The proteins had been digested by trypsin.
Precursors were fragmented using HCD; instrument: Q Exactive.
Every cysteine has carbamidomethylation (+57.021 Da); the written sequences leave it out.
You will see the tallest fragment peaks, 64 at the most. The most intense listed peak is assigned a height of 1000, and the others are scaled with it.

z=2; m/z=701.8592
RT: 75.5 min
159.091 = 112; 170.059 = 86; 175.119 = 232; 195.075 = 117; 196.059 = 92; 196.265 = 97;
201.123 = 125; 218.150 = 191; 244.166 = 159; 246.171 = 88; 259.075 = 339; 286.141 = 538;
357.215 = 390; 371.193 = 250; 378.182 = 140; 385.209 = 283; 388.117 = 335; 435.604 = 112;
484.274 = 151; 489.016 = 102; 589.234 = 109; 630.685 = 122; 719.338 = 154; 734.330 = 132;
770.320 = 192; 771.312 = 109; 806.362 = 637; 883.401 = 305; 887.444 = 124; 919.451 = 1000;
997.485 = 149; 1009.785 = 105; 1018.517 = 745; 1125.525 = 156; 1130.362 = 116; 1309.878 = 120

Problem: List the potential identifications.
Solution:
1. LGDVVISQDTAER (0.99)

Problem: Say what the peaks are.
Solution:
| m/z | ion |
|---|---|
| 175.119 | y1 |
| 201.123 | internal IS |
| 286.141 | b3 |
| 357.215 | a4 |
| 371.193 | internal GDVV |
| 385.209 | b4 |
| 484.274 | b5 |
| 719.338 | y6 |
| 806.362 | y7 |
| 919.451 | y8 |
| 1018.517 | y9 |

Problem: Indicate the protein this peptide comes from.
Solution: Endoribonuclease YbeY (ybeY, O67367), residues 84 to 96.

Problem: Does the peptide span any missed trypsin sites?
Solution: None.

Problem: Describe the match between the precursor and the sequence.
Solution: The calculated m/z is 701.8623, so the error is -4.4 ppm.

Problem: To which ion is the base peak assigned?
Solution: The ion y8 gives the peak at m/z 919.451; it corresponds to the last 8 residues (ISQDTAER), charge 1+.